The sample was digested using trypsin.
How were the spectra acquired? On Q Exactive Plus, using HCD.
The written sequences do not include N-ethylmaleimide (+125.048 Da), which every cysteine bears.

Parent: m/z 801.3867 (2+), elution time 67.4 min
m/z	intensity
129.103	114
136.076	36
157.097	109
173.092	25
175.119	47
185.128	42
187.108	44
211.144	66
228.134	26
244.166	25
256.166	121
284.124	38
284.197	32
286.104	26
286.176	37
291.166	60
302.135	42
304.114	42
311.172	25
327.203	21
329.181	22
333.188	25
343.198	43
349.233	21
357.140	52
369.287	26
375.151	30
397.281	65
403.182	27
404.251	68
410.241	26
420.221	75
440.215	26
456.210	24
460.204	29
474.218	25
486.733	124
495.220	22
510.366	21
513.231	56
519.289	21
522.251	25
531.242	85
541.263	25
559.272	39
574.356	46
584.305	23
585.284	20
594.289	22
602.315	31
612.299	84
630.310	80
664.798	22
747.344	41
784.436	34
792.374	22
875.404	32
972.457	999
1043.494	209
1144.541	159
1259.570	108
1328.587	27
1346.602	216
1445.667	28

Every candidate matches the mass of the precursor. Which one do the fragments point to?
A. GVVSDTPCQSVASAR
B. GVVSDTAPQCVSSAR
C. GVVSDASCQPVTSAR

Which one? B, GVVSDTAPQCVSSAR.

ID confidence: very strong, 99%
Assigned peaks:
ion	m/z
a2	129.103
b2	157.097
internal-TA	173.092
y1	175.119
internal-VS	187.108
b3	256.166
internal-VSD-H2O	284.124
internal-SDT-H2O	286.104
internal-VVS	286.176
internal-VSD	302.135
internal-SDT	304.114
y3	333.188
b4	343.198
internal-SDTA	375.151
internal-VSDT	403.182
y4	420.221
b5-H2O	440.215
y8^2	486.733
y5	519.289
y9^2	522.251
b6-H2O	541.263
b6	559.272
a7	602.315
b7-H2O	612.299
b7	630.310
y12-H2O^2	664.798
y6	747.344
parent-H2O^2	792.374
y7	875.404
y8	972.457
y9	1043.494
y10	1144.541
y11	1259.570
y12-H2O	1328.587
y12	1346.602
y13	1445.667